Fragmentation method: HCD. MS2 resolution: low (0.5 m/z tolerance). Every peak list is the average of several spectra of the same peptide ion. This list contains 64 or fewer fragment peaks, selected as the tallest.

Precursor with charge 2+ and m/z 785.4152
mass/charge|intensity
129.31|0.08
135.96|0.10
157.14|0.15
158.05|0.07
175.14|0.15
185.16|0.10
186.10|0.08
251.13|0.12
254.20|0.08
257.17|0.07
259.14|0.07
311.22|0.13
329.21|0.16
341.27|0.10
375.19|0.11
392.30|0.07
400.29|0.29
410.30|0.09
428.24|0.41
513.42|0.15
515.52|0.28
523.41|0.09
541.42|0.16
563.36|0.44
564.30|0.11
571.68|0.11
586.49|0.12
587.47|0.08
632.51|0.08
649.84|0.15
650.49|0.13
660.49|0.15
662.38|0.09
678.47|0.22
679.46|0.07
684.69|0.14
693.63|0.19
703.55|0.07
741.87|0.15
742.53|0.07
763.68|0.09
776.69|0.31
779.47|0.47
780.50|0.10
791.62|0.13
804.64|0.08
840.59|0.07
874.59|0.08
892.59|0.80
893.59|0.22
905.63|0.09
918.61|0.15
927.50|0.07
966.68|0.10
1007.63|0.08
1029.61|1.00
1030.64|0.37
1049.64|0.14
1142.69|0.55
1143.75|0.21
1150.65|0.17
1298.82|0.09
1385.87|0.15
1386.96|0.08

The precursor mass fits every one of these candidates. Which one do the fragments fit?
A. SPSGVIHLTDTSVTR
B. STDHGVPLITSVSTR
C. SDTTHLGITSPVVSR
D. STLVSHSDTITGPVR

Candidate A, SPSGVIHLTDTSVTR.

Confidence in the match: confident, 99%
Fragment matches:
| m/z | ion |
|---|---|
| 157.14 | a2 or y1-H2O |
| 175.14 | y1 |
| 185.16 | b2 |
| 254.20 | b3-H2O |
| 259.14 | y2-NH3 |
| 311.22 | b4-H2O |
| 329.21 | b4 |
| 375.19 | y3 |
| 400.29 | a5 |
| 410.30 | b5-H2O |
| 428.24 | b5 |
| 513.42 | a6 |
| 515.52 | y9 2+ |
| 523.41 | b6-H2O |
| 541.42 | b6 |
| 563.36 | y5 |
| 564.30 | y5 13C |
| 649.84 | y12 2+ |
| 660.49 | b7-H2O or y6-H2O |
| 678.47 | b7 or y6 |
| 693.63 | y13 2+ |
| 776.69 | prec-H2O 2+ |
| 779.47 | y7 |
| 780.50 | y7 13C |
| 791.62 | b8 |
| 892.59 | y8 |
| 893.59 | y8 13C |
| 1007.63 | b10 |
| 1029.61 | y9 |
| 1030.64 | y9 13C |
| 1142.69 | y10 |
| 1143.75 | y10 13C |
| 1298.82 | y12 |
| 1385.87 | y13 |
| 1386.96 | y13 13C |